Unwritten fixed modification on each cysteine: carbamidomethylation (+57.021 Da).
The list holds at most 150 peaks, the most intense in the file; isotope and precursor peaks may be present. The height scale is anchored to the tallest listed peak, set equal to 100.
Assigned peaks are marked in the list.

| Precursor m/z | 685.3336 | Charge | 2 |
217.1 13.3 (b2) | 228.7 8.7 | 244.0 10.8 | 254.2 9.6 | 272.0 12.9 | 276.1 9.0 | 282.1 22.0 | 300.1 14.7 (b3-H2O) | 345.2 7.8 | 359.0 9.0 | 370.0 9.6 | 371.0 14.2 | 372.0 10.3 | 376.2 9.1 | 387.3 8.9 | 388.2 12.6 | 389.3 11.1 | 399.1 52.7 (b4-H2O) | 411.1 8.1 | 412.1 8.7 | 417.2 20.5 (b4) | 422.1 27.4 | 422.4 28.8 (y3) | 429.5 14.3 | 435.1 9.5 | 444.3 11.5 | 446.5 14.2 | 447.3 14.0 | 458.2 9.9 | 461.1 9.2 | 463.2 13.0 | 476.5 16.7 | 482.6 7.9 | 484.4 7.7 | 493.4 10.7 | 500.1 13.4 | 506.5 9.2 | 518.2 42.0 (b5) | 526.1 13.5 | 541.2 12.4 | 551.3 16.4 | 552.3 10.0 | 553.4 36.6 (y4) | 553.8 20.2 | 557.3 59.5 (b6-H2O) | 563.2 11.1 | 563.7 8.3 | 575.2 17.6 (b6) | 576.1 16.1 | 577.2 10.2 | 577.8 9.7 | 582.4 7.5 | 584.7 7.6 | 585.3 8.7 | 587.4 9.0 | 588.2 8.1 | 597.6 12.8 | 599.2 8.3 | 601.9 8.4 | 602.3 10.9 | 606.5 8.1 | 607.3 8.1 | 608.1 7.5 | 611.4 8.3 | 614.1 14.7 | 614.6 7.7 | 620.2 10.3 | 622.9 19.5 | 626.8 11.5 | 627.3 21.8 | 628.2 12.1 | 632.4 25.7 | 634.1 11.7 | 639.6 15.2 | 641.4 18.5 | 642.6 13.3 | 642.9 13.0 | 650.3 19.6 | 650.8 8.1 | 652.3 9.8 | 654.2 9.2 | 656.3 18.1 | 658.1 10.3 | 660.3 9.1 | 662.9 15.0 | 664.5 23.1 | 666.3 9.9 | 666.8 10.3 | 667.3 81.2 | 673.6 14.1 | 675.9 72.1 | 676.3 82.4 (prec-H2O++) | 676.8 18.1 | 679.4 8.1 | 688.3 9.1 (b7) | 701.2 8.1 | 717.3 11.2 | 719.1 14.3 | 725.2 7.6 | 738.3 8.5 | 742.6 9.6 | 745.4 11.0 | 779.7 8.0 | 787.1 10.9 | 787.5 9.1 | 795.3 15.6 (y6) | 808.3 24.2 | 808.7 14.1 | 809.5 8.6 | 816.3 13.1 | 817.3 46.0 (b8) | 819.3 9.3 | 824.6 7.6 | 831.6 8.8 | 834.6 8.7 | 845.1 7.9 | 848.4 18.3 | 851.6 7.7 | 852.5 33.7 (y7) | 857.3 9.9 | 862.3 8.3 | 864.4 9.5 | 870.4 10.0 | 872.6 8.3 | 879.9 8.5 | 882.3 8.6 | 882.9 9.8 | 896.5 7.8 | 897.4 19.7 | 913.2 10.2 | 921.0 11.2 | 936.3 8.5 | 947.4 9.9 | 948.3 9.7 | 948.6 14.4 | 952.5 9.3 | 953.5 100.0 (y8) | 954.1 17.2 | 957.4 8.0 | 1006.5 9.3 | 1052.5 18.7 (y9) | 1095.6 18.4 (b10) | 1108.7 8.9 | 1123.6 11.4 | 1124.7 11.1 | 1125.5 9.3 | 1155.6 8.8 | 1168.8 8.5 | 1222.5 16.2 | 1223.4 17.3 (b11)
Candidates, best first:
* [+27.9949]-STTVTGIEMFQK | fairly high, 90%
Modifications: formylation on the N-terminus; Formula: C59H96N14O21S; Theoretical neutral mass: 1368.6595 Da; Precursor error: -5.0 ppm; Explained intensity: 28%; Bond coverage: 10 of 11; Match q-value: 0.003; Source protein: Elongation factor Tu (tufA, B7FC96); Location: 175-186; Species: Prymnesium parvum; Stretches of unproven order: S1-T2

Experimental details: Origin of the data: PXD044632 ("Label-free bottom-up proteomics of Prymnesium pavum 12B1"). The material is from Prymnesium parvum. The sample: strain: 12B1; material: lyophilized cell pellet; extract: tryptic peptides (urea/SDS lysate). enzyme=trypsin. Data were collected with CID fragmentation on Orbitrap Fusion. MS2 resolution: low (0.5 m/z tolerance).